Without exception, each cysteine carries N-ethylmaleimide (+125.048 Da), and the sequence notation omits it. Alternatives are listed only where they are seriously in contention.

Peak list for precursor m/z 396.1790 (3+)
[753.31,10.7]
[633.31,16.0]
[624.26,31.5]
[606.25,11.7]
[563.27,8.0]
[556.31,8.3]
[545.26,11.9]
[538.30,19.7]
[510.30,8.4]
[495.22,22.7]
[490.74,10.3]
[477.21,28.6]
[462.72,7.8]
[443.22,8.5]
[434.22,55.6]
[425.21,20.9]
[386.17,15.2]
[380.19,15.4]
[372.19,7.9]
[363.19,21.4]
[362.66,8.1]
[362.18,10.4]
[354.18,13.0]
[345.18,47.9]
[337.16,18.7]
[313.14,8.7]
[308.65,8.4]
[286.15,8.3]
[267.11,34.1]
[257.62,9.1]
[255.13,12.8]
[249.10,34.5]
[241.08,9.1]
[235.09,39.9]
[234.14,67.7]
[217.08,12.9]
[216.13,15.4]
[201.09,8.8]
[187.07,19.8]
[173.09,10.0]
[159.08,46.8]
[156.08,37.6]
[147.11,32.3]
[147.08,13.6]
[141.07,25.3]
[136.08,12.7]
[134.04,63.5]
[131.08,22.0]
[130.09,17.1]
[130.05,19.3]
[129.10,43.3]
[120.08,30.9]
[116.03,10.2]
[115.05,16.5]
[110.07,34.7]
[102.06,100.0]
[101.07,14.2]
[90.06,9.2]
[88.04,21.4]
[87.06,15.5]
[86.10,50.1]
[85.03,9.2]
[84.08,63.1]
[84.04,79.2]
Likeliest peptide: EHLDEEAESK
Est. probability: 0.99
Calculated mass: 1185.5150 Da | Share of listed intensity explained: 59% | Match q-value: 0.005 | Organism: Caenorhabditis elegans | Neutral mass: 1185.515 Da
Ion assignments: 84.04 is imm. E-H2O | 84.08 is imm. K-NH3 | 86.10 is imm. L/I | 88.04 is imm. D | 102.06 is a1 | 110.07 is imm. H | 129.10 is y1-H2O | 130.09 is y1-NH3 | 147.11 is y1 | 173.09 is y3-H2O++ | 201.09 is EA internal | 216.13 is y2-H2O | 217.08 is ES internal | 234.14 is y2 | 249.10 is b2-H2O | 267.11 is b2 | 345.18 is y3-H2O | 362.18 is b3-H2O | 363.19 is y3 | 380.19 is b3 | 434.22 is y4 | 477.21 is b4-H2O | 495.22 is b4 | 545.26 is y5-H2O | 563.27 is y5 | 606.25 is b5-H2O | 624.26 is b5 | 753.31 is b6

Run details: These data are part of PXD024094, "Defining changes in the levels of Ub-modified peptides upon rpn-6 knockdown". Biological source: Caenorhabditis elegans. Conditions of this sample: material: whole worms; genotype: wild type; time: day 5 of adulthood; extract: diGly (K-ε-GG) peptide enrichment; treatment: vector RNAi (control). The proteins had been digested by trypsin. Precursors were fragmented using HCD; instrument: Q Exactive HF.